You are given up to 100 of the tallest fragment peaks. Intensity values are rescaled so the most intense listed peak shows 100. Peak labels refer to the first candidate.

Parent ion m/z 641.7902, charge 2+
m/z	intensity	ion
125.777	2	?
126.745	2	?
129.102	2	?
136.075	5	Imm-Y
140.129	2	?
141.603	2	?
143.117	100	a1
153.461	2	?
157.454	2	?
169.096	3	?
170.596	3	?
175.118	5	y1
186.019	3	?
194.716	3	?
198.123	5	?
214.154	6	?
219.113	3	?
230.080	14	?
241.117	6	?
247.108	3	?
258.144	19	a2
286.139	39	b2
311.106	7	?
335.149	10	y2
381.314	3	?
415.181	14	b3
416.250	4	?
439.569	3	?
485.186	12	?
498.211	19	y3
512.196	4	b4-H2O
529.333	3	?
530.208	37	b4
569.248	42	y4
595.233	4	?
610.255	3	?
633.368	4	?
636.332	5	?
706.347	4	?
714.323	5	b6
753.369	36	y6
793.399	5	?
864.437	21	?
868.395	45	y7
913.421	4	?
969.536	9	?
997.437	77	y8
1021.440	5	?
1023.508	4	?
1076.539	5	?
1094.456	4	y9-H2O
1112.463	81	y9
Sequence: (cam)-LDEDLAAYC(cam)R
Estimated probability: 85%
Formula: C53H83N15O20S | Precursor error: -0.1 ppm | Matched intensity: 76% | Cleavages seen: 8 of 9 | Organism: Homo sapiens

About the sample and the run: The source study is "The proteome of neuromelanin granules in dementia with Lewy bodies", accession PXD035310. The sample material stems from Homo sapiens. Enzymatic digestion was performed using trypsin. Instrument: Orbitrap Fusion Lumos; fragmentation: HCD.